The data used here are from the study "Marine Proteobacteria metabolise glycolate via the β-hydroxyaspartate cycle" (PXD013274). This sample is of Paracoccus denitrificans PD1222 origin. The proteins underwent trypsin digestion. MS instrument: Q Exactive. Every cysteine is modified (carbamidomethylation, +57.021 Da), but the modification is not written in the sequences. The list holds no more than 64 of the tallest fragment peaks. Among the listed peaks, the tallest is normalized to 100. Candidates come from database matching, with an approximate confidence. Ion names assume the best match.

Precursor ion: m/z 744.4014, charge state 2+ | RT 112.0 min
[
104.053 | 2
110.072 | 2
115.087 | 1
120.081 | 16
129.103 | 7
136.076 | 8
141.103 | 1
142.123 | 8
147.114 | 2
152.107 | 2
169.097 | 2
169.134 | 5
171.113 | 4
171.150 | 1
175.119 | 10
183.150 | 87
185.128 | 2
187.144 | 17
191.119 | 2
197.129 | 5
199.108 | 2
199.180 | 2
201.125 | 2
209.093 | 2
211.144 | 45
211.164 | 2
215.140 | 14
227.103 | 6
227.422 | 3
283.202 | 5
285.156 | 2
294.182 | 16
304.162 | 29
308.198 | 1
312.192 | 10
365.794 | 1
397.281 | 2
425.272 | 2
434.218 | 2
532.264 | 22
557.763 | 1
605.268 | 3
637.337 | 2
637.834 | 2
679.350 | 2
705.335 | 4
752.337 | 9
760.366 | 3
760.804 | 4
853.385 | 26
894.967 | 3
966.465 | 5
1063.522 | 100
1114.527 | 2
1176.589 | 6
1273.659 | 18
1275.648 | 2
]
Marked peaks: 175.12: y1, 304.16: y2, 605.27: y4, 752.34: y5, 853.39: y6, 966.47: y7, 1063.52: y8, 532.26: y8 2+, 1273.66: y10, 637.34: y10 2+, 215.14: b2, 312.19: b3, 425.27: b4, 679.35: y11-NH3 2+, 197.13: b2-H2O, 294.18: b3-H2O, 187.14: a2, 397.28: a4, 171.11: int(TP-CO), 183.15: int(PL-CO), 199.11: int(TP), 211.14: int(PL), 308.20: int(PLP), 760.37: int(PITFWD), 120.08: imm F, 637.83: y10 2+ 13C
Likeliest peptide: LTPLPITFWDER
Confidence: 0.99
Other candidates: none
Modified residues: none; Elemental formula: C71H106N16O19; Calculated mass: 1486.7820 Da; Backbone bonds with an ion: 9 of 11; Protein's organism: Paracoccus denitrificans; Stretches of unproven order: L1-T2, W9-D10